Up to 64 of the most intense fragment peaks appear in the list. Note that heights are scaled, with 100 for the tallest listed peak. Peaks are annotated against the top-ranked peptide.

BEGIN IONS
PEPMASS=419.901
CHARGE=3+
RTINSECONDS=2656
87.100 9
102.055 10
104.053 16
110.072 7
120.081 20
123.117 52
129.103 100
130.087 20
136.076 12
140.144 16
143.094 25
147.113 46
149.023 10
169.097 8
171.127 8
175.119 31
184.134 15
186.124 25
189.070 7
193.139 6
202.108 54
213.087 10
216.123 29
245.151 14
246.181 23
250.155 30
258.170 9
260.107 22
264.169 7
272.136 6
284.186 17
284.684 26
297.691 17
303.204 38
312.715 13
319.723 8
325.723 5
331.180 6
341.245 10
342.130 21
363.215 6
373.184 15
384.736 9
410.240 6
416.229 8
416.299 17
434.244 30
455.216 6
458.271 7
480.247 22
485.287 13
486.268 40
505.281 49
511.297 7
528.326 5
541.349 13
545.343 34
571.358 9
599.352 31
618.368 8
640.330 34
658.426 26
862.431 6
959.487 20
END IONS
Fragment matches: 147.11 y1+ | 246.18 y2+ | 434.24 y4+ | 505.28 y5+ | 618.37 y6+ | 862.43 y8+ | 959.49 y9+ | 480.25 y9++ | 640.33 b6+ | 129.10 y1-H2O+ | 130.09 y1-NH3+ | 260.11 int AGM | 342.13 int PDE | 455.22 int PDEI | 102.06 imm(E) | 104.05 imm(M)
Best candidate: LGKPDEIAGMVK
How sure: 99%
Formula: C55H96N14O17S
Calculated mass: 1256.6799 Da
Backbone bonds with an ion: 7 of 11
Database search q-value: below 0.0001
Protein: 3-oxoacyl-[acyl-carrier-protein] reductase (Esi_0002_0211, D7FQ82)
Location: 255-266
Further peaks fit a co-eluting peptide: RDTLLLELKR (3+, m/z 419.59): 175.12 y1+ | 272.14 b2+ | 373.18 b3+ | 416.30 y3+ | 486.27 b4+ | 545.34 y4+ | 599.35 b5+ | 658.43 y5+

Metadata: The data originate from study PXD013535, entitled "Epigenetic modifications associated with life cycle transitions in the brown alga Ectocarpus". Sample species: Ectocarpus siliculosus. The sample: strain: Ec32; material: histones from isolated nuclei; extract: acid-extracted histones, SDS-PAGE gel band, protease digest. Proteins were cut into peptides with trypsin. Spectra were recorded on Q Exactive HF-X using HCD fragmentation.